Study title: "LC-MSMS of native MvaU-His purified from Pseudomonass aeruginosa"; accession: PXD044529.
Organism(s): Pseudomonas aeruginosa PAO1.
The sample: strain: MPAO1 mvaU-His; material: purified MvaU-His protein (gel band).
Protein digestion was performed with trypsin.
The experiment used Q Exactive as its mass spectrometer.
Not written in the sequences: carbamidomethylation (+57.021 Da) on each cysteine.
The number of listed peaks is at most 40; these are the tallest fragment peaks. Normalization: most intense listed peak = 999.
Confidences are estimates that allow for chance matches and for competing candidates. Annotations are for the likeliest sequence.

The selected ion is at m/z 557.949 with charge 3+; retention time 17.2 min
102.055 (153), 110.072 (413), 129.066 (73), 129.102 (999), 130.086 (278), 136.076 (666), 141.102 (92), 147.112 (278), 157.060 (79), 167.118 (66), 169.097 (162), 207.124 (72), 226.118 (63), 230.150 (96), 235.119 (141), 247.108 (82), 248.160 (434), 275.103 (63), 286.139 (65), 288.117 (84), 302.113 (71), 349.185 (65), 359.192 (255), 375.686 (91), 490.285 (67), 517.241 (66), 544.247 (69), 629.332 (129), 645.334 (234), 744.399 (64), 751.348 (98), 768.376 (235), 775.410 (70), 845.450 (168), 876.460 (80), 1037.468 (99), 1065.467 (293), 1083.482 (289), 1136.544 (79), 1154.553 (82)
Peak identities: imm(E) = 102.055 | imm(H) = 110.072 | a1 = 129.066 | y1-18 = 129.102 | y1-17 = 130.086 | imm(Y) = 136.076 | y1 = 147.112 | b1 = 157.060 | internal-PH-28 = 207.124 | y2-18 = 230.150 | internal-PH = 235.119 | y2 = 248.160 | internal-GEV = 286.139 | internal-TGE = 288.117 | b2-18 = 302.113 | y3-18 = 359.192 | y4 = 490.285 | b4-18 = 544.247 | y7 = 775.410 | y8 = 876.460 | b9-18 = 1065.467 | b9 = 1083.482
Top candidate: (fo)-QYKNPHTGEVIETK
Estimated probability: 60%
Close rivals: QYKNPHT(fo)GEVIETK (15%); QYK(fo)NPHTGEVIETK (5%)
Organism: Pseudomonas aeruginosa